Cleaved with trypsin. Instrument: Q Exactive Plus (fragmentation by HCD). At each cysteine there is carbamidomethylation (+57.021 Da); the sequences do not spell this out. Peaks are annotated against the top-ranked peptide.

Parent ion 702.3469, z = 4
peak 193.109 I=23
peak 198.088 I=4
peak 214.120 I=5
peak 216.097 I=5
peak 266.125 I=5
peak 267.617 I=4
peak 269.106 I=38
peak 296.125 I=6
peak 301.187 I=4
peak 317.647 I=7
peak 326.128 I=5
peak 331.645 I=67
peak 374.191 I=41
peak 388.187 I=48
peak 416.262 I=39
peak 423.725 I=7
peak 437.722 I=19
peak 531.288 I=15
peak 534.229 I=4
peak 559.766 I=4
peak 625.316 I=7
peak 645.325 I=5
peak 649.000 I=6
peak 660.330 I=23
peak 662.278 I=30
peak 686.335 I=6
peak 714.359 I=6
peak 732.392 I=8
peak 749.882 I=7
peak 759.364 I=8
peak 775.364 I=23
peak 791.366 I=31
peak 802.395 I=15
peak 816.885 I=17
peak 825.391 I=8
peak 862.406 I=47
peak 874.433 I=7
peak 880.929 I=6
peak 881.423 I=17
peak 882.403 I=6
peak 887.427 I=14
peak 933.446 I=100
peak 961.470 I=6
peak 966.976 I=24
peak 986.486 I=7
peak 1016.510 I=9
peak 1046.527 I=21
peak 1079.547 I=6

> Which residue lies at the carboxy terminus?
R = arginine.

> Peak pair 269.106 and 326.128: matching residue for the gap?
Gap 57.022: glycine (G), residue mass 57.021.

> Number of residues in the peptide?
Length: 29 residues.

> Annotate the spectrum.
{"y4+": 416.262, "y5+": 531.288, "y6+": 660.330, "y7+": 791.366, "y8+": 862.406, "y9+": 933.446, "y10+": 1046.527, "y12++": 645.325, "y16++": 802.395, "y20++": 966.976, "y21++": 1016.510, "b2+": 269.106, "b3+": 326.128, "b5+": 534.229, "b5++": 267.617, "b6++": 296.125, "b7+": 662.278, "b7++": 331.645, "b8+": 775.364, "b8++": 388.187, "b9+": 874.433, "b9++": 437.722, "b10+": 961.470, "b17++": 759.364, "b18++": 816.885, "b19++": 880.929, "b20+++": 625.316, "b21+++": 649.000, "b16-NH3++": 686.335, "int(GHA)": 266.125}

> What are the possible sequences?
HMGHAGAIVSGGKGGAEDKIAAMEDAGIR
Estimated confidence: very strong, 99%
Other contenders: nothing close

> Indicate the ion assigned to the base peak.
The annotation at m/z 933.446 is y9+, which stands for the last 9 residues (AAMEDAGIR), charge 1+.

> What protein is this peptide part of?
Succinate--CoA ligase [ADP-forming] subunit alpha (sucD, A0A0H3C3C4), residues 248 to 276.